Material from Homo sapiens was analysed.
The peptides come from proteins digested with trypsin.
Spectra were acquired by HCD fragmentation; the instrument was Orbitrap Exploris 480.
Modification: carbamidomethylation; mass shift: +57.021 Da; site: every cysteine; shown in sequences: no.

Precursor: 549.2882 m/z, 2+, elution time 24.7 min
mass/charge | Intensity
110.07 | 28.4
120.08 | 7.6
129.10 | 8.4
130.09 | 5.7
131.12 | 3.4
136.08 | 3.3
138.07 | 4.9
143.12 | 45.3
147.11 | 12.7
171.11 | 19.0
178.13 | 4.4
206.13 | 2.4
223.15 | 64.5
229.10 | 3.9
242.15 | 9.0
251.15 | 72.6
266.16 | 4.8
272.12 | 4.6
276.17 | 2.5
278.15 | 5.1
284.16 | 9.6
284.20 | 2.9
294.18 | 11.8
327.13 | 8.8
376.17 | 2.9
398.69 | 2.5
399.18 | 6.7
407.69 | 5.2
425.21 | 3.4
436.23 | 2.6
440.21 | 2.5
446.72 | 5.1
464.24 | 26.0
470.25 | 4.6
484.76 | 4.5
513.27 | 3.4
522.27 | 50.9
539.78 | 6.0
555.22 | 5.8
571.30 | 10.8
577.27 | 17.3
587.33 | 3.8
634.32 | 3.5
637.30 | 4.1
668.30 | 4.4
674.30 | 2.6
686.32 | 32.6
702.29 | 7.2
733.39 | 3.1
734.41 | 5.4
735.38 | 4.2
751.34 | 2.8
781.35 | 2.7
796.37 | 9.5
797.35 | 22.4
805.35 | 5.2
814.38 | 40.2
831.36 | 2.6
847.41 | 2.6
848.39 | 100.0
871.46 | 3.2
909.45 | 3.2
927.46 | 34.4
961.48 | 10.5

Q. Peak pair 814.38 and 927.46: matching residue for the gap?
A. The distance between the peaks is 113.08, which fits the residue mass of leucine or isoleucine (L/I), 113.08.

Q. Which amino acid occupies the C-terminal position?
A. Lysine, K.

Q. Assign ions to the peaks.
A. a2 at 143.12, y6 at 814.38, y7 at 927.46, y5 at 686.32, Imm-H at 110.07, y7^2+ at 464.24, y6-NH3 at 797.35, b2 at 171.11, y1 at 147.11, y4 at 571.30, y6-H2O at 796.37, y1-H2O at 129.10, y6-NH3^2+ at 399.18, y1-NH3 at 130.09, y6^2+ at 407.69, y2-H2O at 266.16, y3 at 470.25, y7-H2O at 909.45, y6-H2O^2+ at 398.69

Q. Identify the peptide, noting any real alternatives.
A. GIIQDTWHK, 99%

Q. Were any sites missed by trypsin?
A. No.